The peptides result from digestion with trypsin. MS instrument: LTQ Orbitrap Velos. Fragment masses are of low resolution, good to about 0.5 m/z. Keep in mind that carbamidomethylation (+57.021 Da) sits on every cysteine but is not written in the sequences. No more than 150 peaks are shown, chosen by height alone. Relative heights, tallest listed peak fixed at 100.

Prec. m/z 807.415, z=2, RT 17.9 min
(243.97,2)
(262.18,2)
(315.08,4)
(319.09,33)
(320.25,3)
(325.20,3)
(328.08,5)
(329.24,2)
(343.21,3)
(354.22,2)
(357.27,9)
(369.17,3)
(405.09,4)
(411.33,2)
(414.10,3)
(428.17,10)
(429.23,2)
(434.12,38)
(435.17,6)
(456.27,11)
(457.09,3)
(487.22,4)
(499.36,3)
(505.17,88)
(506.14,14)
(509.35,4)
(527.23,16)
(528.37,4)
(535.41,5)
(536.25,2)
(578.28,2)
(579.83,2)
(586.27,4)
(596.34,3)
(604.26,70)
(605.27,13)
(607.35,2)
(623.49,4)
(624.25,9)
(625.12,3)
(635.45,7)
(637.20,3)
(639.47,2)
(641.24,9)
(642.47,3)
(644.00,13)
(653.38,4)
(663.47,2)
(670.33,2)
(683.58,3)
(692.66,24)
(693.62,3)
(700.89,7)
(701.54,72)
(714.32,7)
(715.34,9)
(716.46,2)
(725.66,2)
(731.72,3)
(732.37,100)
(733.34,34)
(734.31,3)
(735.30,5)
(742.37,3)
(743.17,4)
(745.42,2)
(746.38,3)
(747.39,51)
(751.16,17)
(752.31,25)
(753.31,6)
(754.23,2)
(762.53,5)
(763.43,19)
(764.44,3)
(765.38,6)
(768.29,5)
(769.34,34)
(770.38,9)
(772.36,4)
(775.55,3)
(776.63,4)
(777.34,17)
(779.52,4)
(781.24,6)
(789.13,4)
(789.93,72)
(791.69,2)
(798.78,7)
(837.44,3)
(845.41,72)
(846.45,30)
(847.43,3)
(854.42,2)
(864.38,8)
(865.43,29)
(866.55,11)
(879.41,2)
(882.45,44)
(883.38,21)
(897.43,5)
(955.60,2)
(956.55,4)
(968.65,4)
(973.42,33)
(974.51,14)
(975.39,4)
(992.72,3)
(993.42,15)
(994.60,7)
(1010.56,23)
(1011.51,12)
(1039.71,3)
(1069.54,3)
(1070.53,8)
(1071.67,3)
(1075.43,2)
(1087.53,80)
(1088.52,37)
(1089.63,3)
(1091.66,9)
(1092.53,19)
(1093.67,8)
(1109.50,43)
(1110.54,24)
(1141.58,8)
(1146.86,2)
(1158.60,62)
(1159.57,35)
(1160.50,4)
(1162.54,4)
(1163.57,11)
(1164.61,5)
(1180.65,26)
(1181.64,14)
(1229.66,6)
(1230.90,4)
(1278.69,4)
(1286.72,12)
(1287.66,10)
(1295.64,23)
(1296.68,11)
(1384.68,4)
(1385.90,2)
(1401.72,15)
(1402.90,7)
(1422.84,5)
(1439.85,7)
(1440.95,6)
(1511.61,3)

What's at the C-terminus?
It is arginine (R).

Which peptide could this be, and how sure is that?
IVDGAANQIQVADGSR
Probability correct: 99%

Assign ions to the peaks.
y(2) 262.18 | y(3) 319.09 | b(3) 328.08 | a(4) 357.27 | a(5) 428.17 | y(4) 434.12 | y(4) isotope 435.17 | b(5) 456.27 | b(5) isotope 457.09 | y(5) 505.17 | y(5) isotope 506.14 | b(6) 527.23 | b(6) isotope 528.37 | y(6)-H2O 586.27 | y(6) 604.26 | y(6) isotope 605.27 | b(7)-NH3 624.25 | b(7)-NH3 isotope 625.12 | b(7) 641.24 | y(13)²⁺ 644.00 | y(14)²⁺ 701.54 | y(7)-H2O 714.32 | y(7)-NH3 715.34 | y(7)-NH3 isotope 716.46 | y(7) 732.37 | y(7) isotope 733.34 | b(8)-NH3 752.31 | b(8)-NH3 isotope 753.31 | b(8) 769.34 | b(8) isotope 770.38 | y(8) 845.41 | y(8) isotope 846.45 | a(9) 854.42 | b(9)-H2O 864.38 | b(9)-NH3 865.43 | b(9)-NH3 isotope 866.55 | b(9) 882.45 | b(9) isotope 883.38 | y(9) 973.42 | y(9) isotope 974.51 | b(10)-NH3 993.42 | b(10)-NH3 isotope 994.60 | b(10) 1010.56 | b(10) isotope 1011.51 | y(10)-H2O 1069.54 | y(10)-NH3 1070.53 | y(10)-NH3 isotope 1071.67 | y(10) 1087.53 | y(10) isotope 1088.52 | b(11)-NH3 1092.53 | b(11)-NH3 isotope 1093.67 | b(11) 1109.50 | b(11) isotope 1110.54 | y(11) 1158.60 | y(11) isotope 1159.57 | b(12)-H2O 1162.54 | b(12)-NH3 1163.57 | b(12)-NH3 isotope 1164.61 | b(12) 1180.65 | b(12) isotope 1181.64 | y(12) 1229.66 | b(13)-NH3 1278.69 | y(13) 1286.72 | y(13) isotope 1287.66 | b(13) 1295.64 | b(13) isotope 1296.68 | y(14) 1401.72 | y(14) isotope 1402.90